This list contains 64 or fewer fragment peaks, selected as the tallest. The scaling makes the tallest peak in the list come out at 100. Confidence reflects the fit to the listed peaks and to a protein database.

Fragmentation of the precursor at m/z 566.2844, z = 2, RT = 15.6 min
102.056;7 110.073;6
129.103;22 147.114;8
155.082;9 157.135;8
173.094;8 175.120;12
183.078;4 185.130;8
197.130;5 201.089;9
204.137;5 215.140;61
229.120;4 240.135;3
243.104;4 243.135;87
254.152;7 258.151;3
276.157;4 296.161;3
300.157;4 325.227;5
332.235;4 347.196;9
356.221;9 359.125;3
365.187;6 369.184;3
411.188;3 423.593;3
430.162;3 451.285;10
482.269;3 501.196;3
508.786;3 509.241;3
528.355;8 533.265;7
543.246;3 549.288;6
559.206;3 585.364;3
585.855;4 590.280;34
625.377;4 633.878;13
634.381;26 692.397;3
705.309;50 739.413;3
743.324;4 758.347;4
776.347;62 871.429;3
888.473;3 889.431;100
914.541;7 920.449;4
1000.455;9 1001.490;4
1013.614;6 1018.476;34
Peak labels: 102.06 = Imm-E, 129.10 = y1-H2O+, 147.11 = y1+, 157.14 = internal LA-CO, 173.09 = internal EA-CO, 183.08 = internal EA-H2O, 185.13 = internal LA, 201.09 = internal EA, 215.14 = a2+, 243.14 = b2+, 276.16 = y2+, 300.16 = internal LAD, 347.20 = y3+, 356.22 = b3+, 359.13 = internal DGGE, 533.27 = y5+, 590.28 = y6+, 705.31 = y7+, 776.35 = y8+, 871.43 = y9-H2O+, 889.43 = y9+, 1018.48 = y10+
Ranked matches:
- IELADGGEAEK | 0.99
Formula: C47H78N12O20
Calculated monoisotopic mass: 1130.5455 Da
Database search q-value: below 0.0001
Protein match: Protein translocase subunit SecA (secA, A0A4P6HRF0)
Position in protein: 671-681
Order taken from the database: G7-E8

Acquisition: The sample: material: cells; genotype: wild type; treatment: electron donor: methanol; dose: 20 mM; medium: sulfate basal medium with cobalt and vitamin B12; time: mid-exponential phase. Proteolysis was carried out with trypsin. Setup: Orbitrap Exploris 480, HCD.